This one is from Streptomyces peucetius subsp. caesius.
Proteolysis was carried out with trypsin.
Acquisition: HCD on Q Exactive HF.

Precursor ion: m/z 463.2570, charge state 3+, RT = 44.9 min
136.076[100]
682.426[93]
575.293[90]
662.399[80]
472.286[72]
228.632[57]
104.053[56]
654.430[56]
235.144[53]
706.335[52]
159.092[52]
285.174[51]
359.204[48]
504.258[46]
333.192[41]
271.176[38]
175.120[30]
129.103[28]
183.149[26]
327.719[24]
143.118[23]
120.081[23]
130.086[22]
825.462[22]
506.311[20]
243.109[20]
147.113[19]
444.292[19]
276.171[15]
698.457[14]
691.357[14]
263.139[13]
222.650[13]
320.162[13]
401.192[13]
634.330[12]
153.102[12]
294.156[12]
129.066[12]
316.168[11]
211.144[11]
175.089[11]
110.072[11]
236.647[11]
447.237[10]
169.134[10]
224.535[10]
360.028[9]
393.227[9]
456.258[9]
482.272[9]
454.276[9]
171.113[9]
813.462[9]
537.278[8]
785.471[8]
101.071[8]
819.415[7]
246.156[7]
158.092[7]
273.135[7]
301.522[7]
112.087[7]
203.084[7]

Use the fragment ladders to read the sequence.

With m/z 463.2570 and charge 3+, the precursor has a neutral mass of 1386.749 Da.

y ions: C-terminus first, starting mass water plus a proton (19.018):
y1 147.113: +128.095 = K
y2 333.192: +186.079 = W
y3 447.237: +114.045 = N
y4 504.258: +57.021 = G
y5 575.293: +71.035 = A
y6 706.335: +131.042 = M
y7 819.415: +113.080 = L/I
From the final y ion to the full peptide (MH+): 568.34 = a gap, left open

b series, read from the N-terminus, starting from a proton (1.007):
b 359.204: +358.197 = a gap, left open
b 472.286: +113.082 = L/I
b 682.426: +210.140 = a gap that could be L/I + P
b 813.462: +131.036 = M

Across the two ladders, b 472.286 to the complement of y 819.415: 97.06 = P

These singly charged ions give only part of the sequence: <358.197>LPLMAGNWK. Each L may be isoleucine.

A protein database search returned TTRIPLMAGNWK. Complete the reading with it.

358.197 Da is TTR, whose residues add up to 358.196.
The peptide's calculated mass is 1386.744 Da.

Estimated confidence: 99%
Fragment matches:
101.071,internal AG-CO
104.053,immonium M
112.087,immonium R-NH3
129.066,internal AG
129.103,y1-H2O
130.086,y1-NH3
147.113,y1
159.092,immonium W
175.089,internal MA-CO
183.149,internal IP-CO
203.084,internal MA
211.144,internal IP
236.647,b4^2
243.109,internal AGN
276.171,b5-H2O^2
285.174,b5^2
316.168,y2-NH3
333.192,y2
359.204,b3
444.292,a4
447.237,y3
454.276,b4-H2O
472.286,b4
504.258,y4
575.293,y5
654.430,a6
682.426,b6
706.335,y6
785.471,a7
813.462,b7
819.415,y7